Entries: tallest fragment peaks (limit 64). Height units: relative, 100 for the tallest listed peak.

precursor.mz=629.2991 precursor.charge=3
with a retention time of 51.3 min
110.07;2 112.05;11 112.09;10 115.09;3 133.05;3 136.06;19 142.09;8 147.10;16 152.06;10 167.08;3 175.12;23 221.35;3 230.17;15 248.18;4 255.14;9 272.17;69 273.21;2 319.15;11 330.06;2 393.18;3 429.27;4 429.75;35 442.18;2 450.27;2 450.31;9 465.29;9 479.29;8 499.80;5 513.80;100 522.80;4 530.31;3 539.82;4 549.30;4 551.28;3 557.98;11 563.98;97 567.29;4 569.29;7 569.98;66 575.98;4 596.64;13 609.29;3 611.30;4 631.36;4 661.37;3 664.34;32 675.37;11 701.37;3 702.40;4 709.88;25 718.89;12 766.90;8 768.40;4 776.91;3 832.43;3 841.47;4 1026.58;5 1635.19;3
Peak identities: y1+ = 175.12 | y2+ = 272.17 | b2+ = 429.27 | b3+ = 530.31 | b4+ = 631.36 | b5+ = 702.40 | b6++ = 429.75 | b7++ = 479.29 | y2-NH3+ = 255.14 | y5-H3PO4+ = 567.29 | y6-H3PO4+ = 664.34 | b6-NH3+ = 841.47 | b8-H3PO4+ = 1026.58 | b8-H3PO4++ = 513.80 | b11-H3PO4++ = 675.37 | a1+ = 273.21 | prec-H3PO4+++ = 596.64 | R-NH3 immonium = 112.09 | cleaved tag = 230.17
Candidate sequences:
#1 [TMT6plex]-AQTTARVS[Phospho]PPES[Phospho]PR, 99%
Modifications: a TMT 6/10/11-plex tag on the N-terminus, phosphorylation on S8 and phosphorylation on S12
Precursor error: +3.0 ppm
Intensity explained: 47%
Bonds covered: 8 of 13

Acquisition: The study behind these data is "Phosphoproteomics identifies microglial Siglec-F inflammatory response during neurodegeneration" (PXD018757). Taxon: Mus musculus. The sample: method: TMT labelled, phosphopeptide enrichment, LC-MS/MS. The peptides result from digestion with trypsin. Fragmentation was carried out by HCD.